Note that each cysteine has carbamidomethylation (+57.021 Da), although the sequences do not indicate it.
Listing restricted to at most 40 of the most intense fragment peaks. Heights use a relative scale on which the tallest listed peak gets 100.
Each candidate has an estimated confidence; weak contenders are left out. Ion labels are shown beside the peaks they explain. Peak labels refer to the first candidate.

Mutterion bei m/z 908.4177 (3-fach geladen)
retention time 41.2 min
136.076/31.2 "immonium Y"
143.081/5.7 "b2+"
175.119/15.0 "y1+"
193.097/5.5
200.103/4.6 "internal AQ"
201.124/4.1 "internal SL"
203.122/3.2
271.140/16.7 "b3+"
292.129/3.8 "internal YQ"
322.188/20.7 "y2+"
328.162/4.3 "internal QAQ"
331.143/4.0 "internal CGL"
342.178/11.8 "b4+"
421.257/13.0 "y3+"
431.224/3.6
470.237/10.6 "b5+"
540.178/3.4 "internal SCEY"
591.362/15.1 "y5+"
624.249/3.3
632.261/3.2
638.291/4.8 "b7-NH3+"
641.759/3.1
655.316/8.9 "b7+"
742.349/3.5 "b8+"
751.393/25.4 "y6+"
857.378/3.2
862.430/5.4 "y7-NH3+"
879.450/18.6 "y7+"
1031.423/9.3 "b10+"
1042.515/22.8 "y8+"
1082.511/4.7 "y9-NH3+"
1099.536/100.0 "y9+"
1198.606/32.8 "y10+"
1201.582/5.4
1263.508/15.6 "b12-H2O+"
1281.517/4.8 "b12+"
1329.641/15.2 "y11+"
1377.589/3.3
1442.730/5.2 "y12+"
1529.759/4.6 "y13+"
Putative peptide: AAQAQGQSCEYSLMVGYQCGLVFR 99%
Modified residues: only the fixed ones
Elemental formula: C116H179N33O37S3
Theoretical neutral mass: 2722.2302 Da
Precursor error: +0.4 ppm
Bonds covered: 19 of 23
Neutral mass: 2722.231 Da
Order not shown by the fragments: G6-Q7, C9-E10, G20-L21

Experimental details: Protease used: trypsin. Acquired on Q Exactive.